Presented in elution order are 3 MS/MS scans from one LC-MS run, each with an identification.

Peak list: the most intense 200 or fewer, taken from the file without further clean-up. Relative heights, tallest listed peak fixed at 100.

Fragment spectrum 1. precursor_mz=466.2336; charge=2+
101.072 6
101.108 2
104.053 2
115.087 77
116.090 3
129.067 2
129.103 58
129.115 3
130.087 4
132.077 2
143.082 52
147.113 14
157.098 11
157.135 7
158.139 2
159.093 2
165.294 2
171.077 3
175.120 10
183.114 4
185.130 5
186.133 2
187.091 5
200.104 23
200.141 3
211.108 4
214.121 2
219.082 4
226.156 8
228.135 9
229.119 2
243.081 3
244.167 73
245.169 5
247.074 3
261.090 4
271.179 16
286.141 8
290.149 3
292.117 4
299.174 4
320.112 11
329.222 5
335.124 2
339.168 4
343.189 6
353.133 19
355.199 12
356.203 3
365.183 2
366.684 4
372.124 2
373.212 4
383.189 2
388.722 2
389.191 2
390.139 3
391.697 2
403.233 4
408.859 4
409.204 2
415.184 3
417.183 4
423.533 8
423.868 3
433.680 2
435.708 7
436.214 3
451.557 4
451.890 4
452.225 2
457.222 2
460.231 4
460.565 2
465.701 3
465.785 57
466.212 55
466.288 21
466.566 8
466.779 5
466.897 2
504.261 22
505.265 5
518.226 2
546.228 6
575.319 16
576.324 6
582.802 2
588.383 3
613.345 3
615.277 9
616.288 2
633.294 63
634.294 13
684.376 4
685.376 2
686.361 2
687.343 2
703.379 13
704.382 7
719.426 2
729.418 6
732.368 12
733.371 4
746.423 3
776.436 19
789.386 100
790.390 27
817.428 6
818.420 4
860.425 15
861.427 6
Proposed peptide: AAGVEMEPK
Confidence: 99%
Mass error: +4.9 ppm
Peak labels:
y7: 789.39
a2: 115.09
y2: 244.17
y5: 633.29
y1-H2O: 129.10
b2: 143.08
y7 isotope: 790.39
b3: 200.10
a4: 271.18
y8: 860.43
y1: 147.11
y5 isotope: 634.29
y6: 732.37
y3-H2O: 355.20
internal GV: 157.10
y5-H2O: 615.28
internal AGV: 228.14
y2-H2O: 226.16
internal GVE: 286.14
y8 isotope: 861.43
internal AG-CO: 101.07
y2 isotope: 245.17
internal GVEM: 417.18
y3: 373.21
y6 isotope: 733.37
b4: 299.17
y6 2+: 366.68
internal EM: 261.09
y1-NH3: 130.09
internal VE-H2O: 211.11
y3-H2O isotope: 356.20
a2 isotope: 116.09
internal EM-H2O: 243.08
internal AG: 129.07
M immonium: 104.05
internal VE: 229.12
K immonium: 101.11

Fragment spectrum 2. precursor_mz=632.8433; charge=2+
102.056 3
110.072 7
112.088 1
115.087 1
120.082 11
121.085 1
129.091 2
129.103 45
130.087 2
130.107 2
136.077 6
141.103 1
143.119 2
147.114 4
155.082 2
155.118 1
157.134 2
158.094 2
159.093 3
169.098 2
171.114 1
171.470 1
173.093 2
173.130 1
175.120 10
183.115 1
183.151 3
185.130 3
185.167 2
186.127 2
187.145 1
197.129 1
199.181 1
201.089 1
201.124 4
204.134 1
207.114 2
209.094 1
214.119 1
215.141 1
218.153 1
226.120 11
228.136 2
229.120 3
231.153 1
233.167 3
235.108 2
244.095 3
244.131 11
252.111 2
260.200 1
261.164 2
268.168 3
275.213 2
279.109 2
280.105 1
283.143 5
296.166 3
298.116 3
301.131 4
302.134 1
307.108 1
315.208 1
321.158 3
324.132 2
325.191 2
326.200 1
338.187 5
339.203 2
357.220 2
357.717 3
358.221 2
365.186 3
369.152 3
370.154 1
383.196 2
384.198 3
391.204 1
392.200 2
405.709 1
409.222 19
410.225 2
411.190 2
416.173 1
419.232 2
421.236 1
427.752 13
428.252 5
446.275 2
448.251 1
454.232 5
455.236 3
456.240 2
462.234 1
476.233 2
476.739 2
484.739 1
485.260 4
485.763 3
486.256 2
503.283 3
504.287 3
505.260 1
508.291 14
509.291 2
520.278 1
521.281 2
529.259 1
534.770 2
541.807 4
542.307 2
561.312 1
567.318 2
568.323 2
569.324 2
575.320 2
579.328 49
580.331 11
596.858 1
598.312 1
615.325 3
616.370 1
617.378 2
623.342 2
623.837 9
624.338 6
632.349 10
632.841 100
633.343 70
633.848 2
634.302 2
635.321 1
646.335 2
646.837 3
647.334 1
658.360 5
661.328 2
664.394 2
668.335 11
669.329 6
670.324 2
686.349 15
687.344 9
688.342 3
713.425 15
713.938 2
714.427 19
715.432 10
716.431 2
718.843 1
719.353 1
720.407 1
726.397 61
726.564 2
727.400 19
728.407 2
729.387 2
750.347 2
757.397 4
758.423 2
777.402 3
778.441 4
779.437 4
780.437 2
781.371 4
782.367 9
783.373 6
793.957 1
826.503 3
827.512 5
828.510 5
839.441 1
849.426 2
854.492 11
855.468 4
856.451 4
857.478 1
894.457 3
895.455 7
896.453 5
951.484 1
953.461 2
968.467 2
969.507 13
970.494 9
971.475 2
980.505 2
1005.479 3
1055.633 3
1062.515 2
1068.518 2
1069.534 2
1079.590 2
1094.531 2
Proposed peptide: [Gln->pyro-Glu]-QALDKFAVAYR
Confidence: 99%
Mass error: +8.6 ppm
Peak labels:
prec 2+: 632.84
prec 2+ isotope: 633.34
y6: 726.40
y5: 579.33
y6 isotope: 727.40
y3: 409.22
b6: 686.35
y4: 508.29
y7 2+: 427.75
y8: 969.51
internal DK: 244.13
F immonium: 120.08
y5 isotope: 580.33
y7: 854.49
b6-H2O: 668.34
y1: 175.12
prec-H2O 2+: 623.84
Y immonium: 136.08
b6-NH3: 669.33
prec-H2O 2+ isotope: 624.34
y2: 338.19
internal ALDK: 428.25
a6: 658.36
b7: 757.40
y8 2+: 485.26
y9 2+: 541.81
internal LD-CO: 201.12
b8: 856.45
y2-NH3: 321.16
y8 2+ isotope: 485.76
internal AL: 185.13
internal LD: 229.12
b3: 296.17
a3: 268.17
internal LDKF: 504.29
internal AL-CO: 157.13
y3 isotope: 410.23
b5-H2O: 521.28
y3-NH3: 392.20
y9 2+ isotope: 542.31
y4 isotope: 509.29
y7-NH3 2+: 419.23
internal AY: 235.11
y10-H2O 2+: 568.32
a2: 155.08
internal AY-CO: 207.11
y6 2nd isotope: 728.41
a4: 383.20
y1-NH3: 158.09
b4: 411.19
prec 2+ 2nd isotope: 633.85
internal AV-CO: 143.12
R-NH3 immonium: 112.09
internal DKFA: 462.23
internal AV: 171.11
b8-NH3: 839.44
F immonium isotope: 121.09
Apparently also in the isolation window: YHNLGTPANVLPLNELK (3+), giving y1 147.11, y2 260.20, b2 301.13, y4 503.28, y5 616.37, y6 713.43, y7 826.50, b9 968.47

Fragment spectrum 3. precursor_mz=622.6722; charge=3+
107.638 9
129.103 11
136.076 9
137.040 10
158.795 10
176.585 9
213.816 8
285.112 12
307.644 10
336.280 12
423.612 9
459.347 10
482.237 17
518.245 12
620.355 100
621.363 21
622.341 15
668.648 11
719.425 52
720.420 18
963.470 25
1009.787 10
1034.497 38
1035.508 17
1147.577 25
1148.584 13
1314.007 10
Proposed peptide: ASYRQEIDALVGAFVAR
Confidence: 90%
Mass error: +8.2 ppm
Peak labels:
y6: 620.36
y7: 719.43
b9: 1034.50
b8: 963.47
b10: 1147.58
y6 isotope: 621.36
b9 isotope: 1035.51
b8 2+: 482.24
b10 isotope: 1148.58
Y immonium: 136.08

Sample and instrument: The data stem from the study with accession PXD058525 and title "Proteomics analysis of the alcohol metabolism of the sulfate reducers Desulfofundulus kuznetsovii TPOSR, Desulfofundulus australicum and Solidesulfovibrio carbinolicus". Mid-exponential cells pelleted, sonicated, reduced (DTT), urea-denatured, acrylamide-alkylated, protein aggregation capture on magnetic beads, on-bead trypsin digestion, C8 cleanup; label-free nLC-MS/MS on Orbitrap Exploris 480. The sample: material: cells; genotype: wild type; treatment: electron donor: methanol; dose: 20 mM; medium: sulfate basal medium with cobalt and vitamin B12; time: mid-exponential phase. The digestion used trypsin. The mass spectrometer used was Orbitrap Exploris 480, with HCD as the fragmentation method.